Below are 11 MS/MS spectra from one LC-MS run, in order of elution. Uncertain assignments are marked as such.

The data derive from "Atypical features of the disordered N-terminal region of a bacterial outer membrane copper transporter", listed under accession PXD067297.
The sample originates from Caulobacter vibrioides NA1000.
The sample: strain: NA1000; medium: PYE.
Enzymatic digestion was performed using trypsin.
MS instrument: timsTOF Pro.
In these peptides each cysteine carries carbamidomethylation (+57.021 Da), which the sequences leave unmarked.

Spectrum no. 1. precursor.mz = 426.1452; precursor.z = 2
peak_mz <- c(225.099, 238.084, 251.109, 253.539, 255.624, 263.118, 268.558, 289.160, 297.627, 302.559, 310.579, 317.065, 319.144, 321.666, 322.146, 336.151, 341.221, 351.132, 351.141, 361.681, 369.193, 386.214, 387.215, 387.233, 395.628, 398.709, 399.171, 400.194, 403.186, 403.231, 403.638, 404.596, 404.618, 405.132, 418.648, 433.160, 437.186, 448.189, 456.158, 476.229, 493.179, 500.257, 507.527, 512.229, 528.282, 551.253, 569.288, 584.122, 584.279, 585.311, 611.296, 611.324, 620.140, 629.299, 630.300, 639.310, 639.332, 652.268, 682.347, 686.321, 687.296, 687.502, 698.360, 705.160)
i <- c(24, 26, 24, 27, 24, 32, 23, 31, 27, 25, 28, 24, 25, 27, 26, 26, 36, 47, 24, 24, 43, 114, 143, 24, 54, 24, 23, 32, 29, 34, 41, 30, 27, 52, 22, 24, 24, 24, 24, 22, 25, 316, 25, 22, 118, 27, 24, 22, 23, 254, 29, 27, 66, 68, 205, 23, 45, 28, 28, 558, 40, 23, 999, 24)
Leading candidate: no peptide assigned
Measured neutral mass: 850.276 Da

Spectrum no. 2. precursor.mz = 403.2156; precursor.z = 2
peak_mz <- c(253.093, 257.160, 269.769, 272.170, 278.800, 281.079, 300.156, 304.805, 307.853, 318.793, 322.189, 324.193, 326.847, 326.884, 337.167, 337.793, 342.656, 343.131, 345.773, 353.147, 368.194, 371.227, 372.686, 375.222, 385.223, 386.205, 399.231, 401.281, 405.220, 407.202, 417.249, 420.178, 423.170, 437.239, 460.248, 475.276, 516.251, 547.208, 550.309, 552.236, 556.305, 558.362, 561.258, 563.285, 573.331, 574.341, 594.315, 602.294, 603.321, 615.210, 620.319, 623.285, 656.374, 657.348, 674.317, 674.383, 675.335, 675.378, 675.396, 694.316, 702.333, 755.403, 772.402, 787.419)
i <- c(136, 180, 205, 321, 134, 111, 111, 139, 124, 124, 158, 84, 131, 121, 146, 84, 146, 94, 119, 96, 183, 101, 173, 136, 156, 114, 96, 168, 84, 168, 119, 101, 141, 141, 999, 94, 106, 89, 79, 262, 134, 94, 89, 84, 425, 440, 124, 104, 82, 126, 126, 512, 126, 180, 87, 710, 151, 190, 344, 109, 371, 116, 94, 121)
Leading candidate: MTLGEVR 0.65
Measured neutral mass: 804.417 Da
Annotation: y4+ at 460.248 | y6+ at 674.383 | y5+ at 573.331 | y2-NH3+ at 257.160 | y6-NH3+ at 657.348 | y3-H2O+ at 385.223 | y5-NH3+ at 556.305 | y6-H2O+ at 656.374 | y3-NH3+ at 386.205 | internal-LGE at 300.156

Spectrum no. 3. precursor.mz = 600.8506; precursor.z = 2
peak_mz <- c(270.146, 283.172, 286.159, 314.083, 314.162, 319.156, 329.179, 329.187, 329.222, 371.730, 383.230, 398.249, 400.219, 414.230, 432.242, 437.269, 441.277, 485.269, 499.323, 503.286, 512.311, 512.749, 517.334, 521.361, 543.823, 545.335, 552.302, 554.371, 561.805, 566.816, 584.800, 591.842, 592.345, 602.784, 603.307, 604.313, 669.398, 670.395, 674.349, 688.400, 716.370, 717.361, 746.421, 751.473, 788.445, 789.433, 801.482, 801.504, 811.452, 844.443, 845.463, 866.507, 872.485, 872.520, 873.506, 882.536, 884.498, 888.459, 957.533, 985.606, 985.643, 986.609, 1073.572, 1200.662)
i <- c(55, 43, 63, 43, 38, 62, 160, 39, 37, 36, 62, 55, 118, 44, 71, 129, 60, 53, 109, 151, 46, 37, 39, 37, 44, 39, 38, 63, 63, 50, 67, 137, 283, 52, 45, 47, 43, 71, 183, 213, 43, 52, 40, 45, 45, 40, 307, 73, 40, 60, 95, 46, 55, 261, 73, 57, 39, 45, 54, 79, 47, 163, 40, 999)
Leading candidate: none found
Measured neutral mass: 1199.687 Da

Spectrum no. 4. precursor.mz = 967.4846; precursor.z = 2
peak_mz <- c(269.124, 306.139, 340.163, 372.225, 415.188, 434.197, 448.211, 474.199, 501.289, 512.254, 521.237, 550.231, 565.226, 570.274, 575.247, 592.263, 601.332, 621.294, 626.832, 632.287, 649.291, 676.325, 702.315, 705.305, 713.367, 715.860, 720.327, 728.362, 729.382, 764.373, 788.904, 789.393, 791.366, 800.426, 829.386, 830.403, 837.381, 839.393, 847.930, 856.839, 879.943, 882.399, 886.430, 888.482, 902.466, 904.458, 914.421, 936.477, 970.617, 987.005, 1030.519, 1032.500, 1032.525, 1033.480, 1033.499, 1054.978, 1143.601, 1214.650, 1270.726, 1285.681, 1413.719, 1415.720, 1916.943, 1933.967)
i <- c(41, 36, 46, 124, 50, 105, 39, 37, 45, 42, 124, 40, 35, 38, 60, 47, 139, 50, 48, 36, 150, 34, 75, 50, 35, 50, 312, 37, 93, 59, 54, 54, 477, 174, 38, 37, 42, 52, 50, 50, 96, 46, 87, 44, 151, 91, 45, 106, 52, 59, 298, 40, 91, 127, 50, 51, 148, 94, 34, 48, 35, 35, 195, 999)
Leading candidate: none found
Measured neutral mass: 1932.955 Da

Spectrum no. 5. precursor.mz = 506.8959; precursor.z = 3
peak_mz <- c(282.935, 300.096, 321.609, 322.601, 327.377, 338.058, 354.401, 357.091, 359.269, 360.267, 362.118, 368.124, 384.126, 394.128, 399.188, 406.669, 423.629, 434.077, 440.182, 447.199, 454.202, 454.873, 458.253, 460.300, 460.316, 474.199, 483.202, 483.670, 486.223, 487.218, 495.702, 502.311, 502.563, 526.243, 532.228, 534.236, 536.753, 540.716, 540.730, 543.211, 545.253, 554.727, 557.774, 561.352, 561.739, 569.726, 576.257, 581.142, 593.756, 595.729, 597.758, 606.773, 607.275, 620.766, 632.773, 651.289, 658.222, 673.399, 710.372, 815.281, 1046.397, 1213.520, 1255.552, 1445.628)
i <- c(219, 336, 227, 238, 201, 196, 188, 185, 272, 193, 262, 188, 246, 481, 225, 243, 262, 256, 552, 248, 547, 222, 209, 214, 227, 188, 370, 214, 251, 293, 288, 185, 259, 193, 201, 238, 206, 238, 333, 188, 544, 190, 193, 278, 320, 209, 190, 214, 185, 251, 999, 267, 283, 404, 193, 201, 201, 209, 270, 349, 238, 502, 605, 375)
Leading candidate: no reliable match
Measured neutral mass: 1517.666 Da

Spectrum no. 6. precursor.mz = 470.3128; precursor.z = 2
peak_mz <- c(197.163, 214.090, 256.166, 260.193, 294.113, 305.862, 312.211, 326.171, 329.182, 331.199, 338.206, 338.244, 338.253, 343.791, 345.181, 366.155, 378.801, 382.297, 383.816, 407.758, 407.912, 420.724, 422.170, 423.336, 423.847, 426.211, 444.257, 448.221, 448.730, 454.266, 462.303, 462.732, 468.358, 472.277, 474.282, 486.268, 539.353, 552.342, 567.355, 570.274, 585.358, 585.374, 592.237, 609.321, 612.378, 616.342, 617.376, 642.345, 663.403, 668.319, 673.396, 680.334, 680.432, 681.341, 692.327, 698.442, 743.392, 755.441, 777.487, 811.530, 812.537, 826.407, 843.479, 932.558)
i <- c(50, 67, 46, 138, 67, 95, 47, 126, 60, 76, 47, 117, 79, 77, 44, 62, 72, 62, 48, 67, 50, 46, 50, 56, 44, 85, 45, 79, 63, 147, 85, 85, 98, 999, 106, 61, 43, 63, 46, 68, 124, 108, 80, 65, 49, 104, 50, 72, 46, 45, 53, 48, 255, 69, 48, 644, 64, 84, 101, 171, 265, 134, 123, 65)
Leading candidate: KILIPDLK 0.85
Modifications: none | Elemental formula: C45H82N10O11 | Monoisotopic mass: 938.6165 Da | Error: -5.7 ppm | Intensity explained: 44% | Measured neutral mass: 938.611 Da | Residues whose order the peaks leave open: P5-D6, L7-K8
Annotation: y4+ at 472.277 | y6+ at 698.442 | b6+ at 680.432 | y7+ at 811.530 | y4-H2O+ at 454.266 | y2+ at 260.193 | internal-IPD at 326.171 | y5+ at 585.358 | b3-NH3+ at 338.244 | b4+ at 468.358 | y5-H2O+ at 567.355 | b6-NH3+ at 663.403

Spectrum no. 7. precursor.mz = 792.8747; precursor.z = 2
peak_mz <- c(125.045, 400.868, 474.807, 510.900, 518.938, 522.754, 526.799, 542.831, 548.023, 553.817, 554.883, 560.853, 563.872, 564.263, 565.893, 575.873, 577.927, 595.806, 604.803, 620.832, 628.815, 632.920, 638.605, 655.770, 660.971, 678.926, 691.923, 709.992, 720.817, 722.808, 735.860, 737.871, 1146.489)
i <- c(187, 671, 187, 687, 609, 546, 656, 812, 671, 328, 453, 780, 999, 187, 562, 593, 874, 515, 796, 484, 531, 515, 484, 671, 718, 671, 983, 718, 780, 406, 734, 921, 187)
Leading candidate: unidentified
Measured neutral mass: 1583.735 Da

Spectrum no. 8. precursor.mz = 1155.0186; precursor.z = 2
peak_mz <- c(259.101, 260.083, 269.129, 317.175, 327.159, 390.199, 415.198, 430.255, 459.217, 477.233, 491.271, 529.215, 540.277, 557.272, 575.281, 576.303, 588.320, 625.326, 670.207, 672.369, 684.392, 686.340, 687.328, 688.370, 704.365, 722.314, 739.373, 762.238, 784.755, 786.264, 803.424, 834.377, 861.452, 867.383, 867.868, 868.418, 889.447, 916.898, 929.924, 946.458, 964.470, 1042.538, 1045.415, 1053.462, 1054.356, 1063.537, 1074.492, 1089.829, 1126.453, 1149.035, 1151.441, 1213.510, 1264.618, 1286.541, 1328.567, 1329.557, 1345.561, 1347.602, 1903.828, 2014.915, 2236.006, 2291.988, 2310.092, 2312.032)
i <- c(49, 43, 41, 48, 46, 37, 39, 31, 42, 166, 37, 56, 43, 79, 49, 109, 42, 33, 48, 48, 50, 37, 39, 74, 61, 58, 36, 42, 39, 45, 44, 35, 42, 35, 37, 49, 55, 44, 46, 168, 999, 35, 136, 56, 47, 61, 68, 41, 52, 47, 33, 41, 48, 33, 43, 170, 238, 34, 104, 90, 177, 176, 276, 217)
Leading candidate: no reliable match
Measured neutral mass: 2308.023 Da

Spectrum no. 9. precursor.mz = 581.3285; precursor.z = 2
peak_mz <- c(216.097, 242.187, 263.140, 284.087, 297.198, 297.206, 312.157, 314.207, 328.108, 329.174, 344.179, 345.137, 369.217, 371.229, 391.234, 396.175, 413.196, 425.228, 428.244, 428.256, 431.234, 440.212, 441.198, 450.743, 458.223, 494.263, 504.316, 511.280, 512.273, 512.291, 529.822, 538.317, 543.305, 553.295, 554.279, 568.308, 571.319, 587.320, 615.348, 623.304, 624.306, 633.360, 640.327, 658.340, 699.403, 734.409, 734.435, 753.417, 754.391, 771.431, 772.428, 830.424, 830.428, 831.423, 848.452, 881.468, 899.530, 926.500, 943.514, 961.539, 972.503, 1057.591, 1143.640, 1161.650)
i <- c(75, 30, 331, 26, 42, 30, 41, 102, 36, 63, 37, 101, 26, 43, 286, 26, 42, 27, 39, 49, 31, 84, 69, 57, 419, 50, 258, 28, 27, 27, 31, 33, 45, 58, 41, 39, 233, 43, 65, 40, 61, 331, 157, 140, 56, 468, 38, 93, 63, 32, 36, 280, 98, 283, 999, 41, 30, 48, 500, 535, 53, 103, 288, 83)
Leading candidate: none found
Measured neutral mass: 1160.642 Da

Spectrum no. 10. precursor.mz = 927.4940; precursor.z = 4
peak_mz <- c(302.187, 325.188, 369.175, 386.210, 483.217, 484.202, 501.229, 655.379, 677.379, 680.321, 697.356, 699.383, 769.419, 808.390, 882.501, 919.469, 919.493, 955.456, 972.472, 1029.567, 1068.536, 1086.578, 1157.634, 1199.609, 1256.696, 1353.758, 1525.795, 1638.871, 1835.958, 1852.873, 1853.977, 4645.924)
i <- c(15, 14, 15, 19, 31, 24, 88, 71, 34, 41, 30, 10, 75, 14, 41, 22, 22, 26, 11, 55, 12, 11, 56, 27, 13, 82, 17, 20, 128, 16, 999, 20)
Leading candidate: (+42.01)-M(+15.99)LCMRVRNPVALAIVAFSLLVAGQAWSFELSAK 0.30; (+42.01)-MLCM(+15.99)RVRNPVALAIVAFSLLVAGQAWSFELSAK 0.20
The site of the modification is ambiguous.
Measured neutral mass: 3705.947 Da
Annotation (best match): b16+ at 1853.977 | b16-H2O+ at 1835.958 | b20++ at 1157.634 | y13++ at 697.356
Likely interfering peptide: QSLGDPVQFINPSAVGPK, 2+, precursor 927.49. Ions: b5+ at 501.229 | y7+ at 655.379 | y8+ at 769.419 | y9+ at 882.501 | b9+ at 972.472 | y10+ at 1029.567 | b11+ at 1199.609 | y12+ at 1256.696 | y13+ at 1353.758 | y15+ at 1525.795

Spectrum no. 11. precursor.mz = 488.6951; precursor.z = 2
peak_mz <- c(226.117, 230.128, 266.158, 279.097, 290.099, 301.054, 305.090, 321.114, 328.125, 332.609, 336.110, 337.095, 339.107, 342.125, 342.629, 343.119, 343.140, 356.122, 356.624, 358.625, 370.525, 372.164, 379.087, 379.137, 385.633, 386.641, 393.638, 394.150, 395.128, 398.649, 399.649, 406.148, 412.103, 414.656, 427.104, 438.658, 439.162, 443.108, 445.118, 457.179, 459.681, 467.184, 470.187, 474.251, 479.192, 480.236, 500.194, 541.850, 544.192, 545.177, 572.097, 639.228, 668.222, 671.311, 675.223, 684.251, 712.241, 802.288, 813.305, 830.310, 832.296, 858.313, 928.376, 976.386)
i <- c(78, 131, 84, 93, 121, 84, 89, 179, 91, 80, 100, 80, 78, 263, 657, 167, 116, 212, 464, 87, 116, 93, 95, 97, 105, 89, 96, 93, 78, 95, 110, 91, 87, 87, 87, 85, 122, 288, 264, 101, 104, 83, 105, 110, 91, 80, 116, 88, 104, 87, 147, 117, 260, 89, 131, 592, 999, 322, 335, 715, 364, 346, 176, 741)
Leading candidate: no reliable match
Measured neutral mass: 975.376 Da